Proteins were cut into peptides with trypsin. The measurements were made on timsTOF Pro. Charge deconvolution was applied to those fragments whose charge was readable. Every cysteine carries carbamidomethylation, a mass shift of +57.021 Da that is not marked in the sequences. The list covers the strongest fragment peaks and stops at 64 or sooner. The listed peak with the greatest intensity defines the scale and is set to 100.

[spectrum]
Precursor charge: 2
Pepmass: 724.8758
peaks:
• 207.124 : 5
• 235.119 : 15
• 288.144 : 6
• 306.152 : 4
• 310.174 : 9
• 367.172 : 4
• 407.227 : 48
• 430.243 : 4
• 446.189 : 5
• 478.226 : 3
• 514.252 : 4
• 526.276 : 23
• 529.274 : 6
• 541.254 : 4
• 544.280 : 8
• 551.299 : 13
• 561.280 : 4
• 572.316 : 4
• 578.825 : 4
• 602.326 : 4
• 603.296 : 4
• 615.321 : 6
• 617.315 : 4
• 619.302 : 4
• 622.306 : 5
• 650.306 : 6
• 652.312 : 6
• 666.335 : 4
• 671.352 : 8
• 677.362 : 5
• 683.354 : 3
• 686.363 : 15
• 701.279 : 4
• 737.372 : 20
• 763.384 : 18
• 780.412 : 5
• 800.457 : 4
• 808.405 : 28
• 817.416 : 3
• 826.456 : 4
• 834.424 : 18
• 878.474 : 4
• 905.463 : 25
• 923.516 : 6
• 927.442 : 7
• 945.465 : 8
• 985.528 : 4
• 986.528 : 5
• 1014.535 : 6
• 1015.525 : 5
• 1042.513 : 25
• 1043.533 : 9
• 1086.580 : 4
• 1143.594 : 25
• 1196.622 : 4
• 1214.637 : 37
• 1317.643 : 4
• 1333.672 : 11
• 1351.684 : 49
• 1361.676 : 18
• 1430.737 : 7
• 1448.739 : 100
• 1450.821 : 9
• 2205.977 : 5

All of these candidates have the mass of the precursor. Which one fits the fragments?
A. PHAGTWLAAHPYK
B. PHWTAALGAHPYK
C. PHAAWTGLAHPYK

Answer: A
Matched b and y fragment ions: 17 for A, 10 for B and 12 for C.

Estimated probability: 99%
Matched peaks: 310.174 = y2, 407.227 = y3, 544.280 = y4, 615.321 = y5, 686.363 = y6, 985.528 = y8, 1086.580 = y9, 1143.594 = y10, 1214.637 = y11, 1351.684 = y12, 235.119 = b2, 306.152 = b3, 650.306 = b6, 763.384 = b7, 834.424 = b8, 905.463 = b9, 1042.513 = b10, 526.276 = y4-18, 1196.622 = y11-18, 1333.672 = y12-18, 288.144 = b3-18, 561.280 = b11-18^2, 207.124 = a2, 622.306 = a6, 1448.739 = prec, 367.172 = internal-HAGT